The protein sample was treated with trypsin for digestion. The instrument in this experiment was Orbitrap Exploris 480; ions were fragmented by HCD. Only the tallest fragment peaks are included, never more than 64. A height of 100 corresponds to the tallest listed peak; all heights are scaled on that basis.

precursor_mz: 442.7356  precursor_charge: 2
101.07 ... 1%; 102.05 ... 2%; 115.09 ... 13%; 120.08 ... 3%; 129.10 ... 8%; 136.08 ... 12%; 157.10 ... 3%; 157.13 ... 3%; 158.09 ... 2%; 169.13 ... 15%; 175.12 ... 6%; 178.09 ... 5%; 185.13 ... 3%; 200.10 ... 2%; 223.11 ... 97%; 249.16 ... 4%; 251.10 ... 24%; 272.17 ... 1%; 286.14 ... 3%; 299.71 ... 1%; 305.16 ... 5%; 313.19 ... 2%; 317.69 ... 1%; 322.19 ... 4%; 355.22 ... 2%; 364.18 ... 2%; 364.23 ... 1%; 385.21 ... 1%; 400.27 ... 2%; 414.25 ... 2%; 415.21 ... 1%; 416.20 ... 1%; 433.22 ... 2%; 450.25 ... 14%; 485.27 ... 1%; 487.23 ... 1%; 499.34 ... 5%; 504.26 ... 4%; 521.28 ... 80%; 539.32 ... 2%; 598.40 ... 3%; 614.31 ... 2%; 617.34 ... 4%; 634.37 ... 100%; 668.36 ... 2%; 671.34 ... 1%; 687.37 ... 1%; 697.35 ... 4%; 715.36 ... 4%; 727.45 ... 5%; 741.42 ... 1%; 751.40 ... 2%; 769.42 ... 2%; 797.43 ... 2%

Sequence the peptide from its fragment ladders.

The precursor's neutral mass is 883.457 Da, given m/z 442.7356 and charge 2+.

The y-ion series, read from the C-terminus, with a start of 19.018 (water plus a proton):
y1 175.12: +156.10 = R
y2 322.19: +147.07 = F
y3 450.25: +128.06 = Q
y4 521.28: +71.03 = A
y5 634.37: +113.09 = L/I
y6 797.43: +163.06 = Y
Last y ion to MH+: 87.03 = S

The peptide matched here is SYIAQFR; its mass is calculated as 883.455 Da. The steps do not tell L from I, so the letters chosen there are not shown by the ladders.

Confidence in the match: 99%
Annotation:
101.07 Q immonium
120.08 F immonium
136.08 Y immonium
157.13 int. IA-CO
158.09 y(1)-NH3+
175.12 y(1)+
185.13 int. IA
200.10 int. AQ
223.11 a(2)+
251.10 b(2)+
305.16 y(2)-NH3+
313.19 int. IAQ
317.69 y(5)++
322.19 y(2)+
433.22 y(3)-NH3+
450.25 y(3)+
504.26 y(4)-NH3+
521.28 y(4)+
617.34 y(5)-NH3+
634.37 y(5)+
797.43 y(6)+